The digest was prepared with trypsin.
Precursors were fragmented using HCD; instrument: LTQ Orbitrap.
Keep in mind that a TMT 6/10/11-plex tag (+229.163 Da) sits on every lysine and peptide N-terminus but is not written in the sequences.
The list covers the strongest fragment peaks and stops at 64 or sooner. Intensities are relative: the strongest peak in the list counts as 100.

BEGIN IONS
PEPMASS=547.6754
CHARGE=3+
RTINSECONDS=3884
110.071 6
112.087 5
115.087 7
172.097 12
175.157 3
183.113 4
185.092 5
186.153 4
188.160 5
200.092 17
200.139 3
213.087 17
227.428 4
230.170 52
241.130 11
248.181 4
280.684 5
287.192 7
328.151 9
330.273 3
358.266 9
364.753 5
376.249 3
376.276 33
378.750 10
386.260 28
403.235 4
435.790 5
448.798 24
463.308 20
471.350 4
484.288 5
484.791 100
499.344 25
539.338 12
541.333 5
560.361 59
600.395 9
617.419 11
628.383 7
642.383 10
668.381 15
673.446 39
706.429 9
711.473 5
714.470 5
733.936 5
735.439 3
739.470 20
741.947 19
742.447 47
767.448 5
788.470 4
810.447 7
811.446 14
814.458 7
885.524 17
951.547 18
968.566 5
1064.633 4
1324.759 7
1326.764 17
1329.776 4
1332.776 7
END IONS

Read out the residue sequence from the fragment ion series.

The precursor ion at m/z 547.6754 carries charge 3+, so its neutral mass is 1640.004 Da.

The y-ion series, read from the C-terminus, with a start of 19.018 (water plus a proton):
y1 376.276: +357.258 = K(+229.16)
y2 463.308: +87.032 = S
y3 560.361: +97.053 = P
y4 673.446: +113.085 = L/I
y5 788.470: +115.024 = D
y6 885.524: +97.054 = P
Last y ion to MH+: 755.49 = an unresolved gap

b ladder (N-terminus first), start = proton (1.007):
b1 287.192: +286.185 = G with the terminal +229.16
b2 386.260: +99.068 = V
b3 499.344: +113.084 = L/I
b4 600.395: +101.051 = T
b ion 968.566: +368.171 = an unresolved gap

b 600.395 plus y 885.524 differs from the neutral mass plus two protons by 156.10 = R

Sequence matched: GVITRPDLPSK (theoretical mass 1640.003 Da). The masses do not tell L from I, so that choice is not read from the ladders.

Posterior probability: 99%
Explained peaks:
immonium R-NH3: 112.087
internal PS: 185.092
internal PD: 213.087
intact tag: 230.170
y3^2+: 280.684
b1: 287.192
a2: 358.266
y1: 376.276
b5^2+: 378.750
b2: 386.260
y2: 463.308
a3: 471.350
b7^2+: 484.791
b3: 499.344
b8^2+: 541.333
y3: 560.361
b4: 600.395
y9^2+: 628.383
y4: 673.446
b5-NH3: 739.470
y5: 788.470
y6: 885.524
b7-NH3: 951.547
b7: 968.566
b8-NH3: 1064.633